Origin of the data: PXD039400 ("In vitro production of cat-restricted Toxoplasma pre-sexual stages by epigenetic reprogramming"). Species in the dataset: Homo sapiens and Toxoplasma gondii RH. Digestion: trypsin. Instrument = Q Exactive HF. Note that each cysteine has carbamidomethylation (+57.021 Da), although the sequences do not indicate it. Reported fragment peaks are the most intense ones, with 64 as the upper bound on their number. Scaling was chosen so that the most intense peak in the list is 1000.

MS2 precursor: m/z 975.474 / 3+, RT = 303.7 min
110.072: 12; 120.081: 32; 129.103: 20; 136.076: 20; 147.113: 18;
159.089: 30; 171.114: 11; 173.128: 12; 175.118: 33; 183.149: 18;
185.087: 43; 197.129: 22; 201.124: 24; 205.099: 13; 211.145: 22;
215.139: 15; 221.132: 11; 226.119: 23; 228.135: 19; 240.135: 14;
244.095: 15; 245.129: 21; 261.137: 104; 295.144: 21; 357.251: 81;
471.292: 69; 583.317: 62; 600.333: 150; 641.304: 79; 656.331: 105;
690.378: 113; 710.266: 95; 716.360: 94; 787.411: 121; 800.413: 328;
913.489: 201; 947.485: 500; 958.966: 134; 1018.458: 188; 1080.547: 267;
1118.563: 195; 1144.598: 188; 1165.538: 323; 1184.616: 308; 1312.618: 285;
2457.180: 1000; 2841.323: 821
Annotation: y1+ +K = 147.113 | y3+ +PL = 357.251 | y4+ +N = 471.292 | y5+ +E = 600.333 | y7+ +AE = 800.413 | y8+ +F = 947.485 | y10+ +SM = 1165.538 | b12++ = 656.331 | y1-H2O+ = 129.103 | y5-NH3+ = 583.317 | immonium F = 120.081
Leading candidate: DSAGNIQCRPIVSTIM[Oxidation]SMFAEENPLK - 0.90
Modified residues: oxidation on M16 | Explained intensity: 27% | Cleavages seen: 8 of 25 | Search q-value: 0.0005